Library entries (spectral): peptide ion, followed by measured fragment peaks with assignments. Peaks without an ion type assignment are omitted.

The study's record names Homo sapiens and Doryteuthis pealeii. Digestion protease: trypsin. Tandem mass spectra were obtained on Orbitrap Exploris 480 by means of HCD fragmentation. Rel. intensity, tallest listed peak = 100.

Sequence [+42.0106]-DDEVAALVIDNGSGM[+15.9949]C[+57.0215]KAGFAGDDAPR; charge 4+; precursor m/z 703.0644
242.149 27 int. VAA
245.076 100 a2
255.144 30 y2-NH3
256.165 47 int. AAL
272.172 70 y2
273.071 50 b2
343.209 73 y3
355.233 30 int. VAAL
402.114 57 b3
458.234 39 y4
501.182 33 b4
572.217 30 b5
630.280 35 y6
701.321 28 y7
863.861 28 y17 2+
889.374 23 y18-CH4SO 2+
905.410 53 y9
921.372 26 y18 2+
945.918 29 y19-CH4SO 2+
976.443 53 y10
977.921 32 y19 2+
Reliability: 0.99

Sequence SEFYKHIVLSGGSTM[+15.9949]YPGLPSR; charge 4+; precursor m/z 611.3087
173.128 8 int. LS-CO
175.118 31 y1
183.112 6 int. LS-H2O
183.149 5 int. LP-CO
185.091 4 int. PS
189.086 10 a2
201.123 10 int. LS
211.144 5 int. LP
217.081 18 b2
228.134 7 y4-NH3 2+
268.164 5 int. PGL
277.117 6 int. EF
313.684 28 y6 2+
342.176 11 y3-NH3
359.202 20 y3
364.148 5 b3
472.287 4 y4
529.307 28 y5
559.304 6 b9 2+
626.359 100 y6
659.839 6 b12 2+
694.355 5 b13-H2O 2+
744.877 6 b14-H2O 2+
745.379 8 b14-H2O 2+ 13C
774.361 7 b6-H2O
789.423 17 y7
905.449 9 b7
1004.513 7 b8
1117.599 8 b9
Reliability: 0.99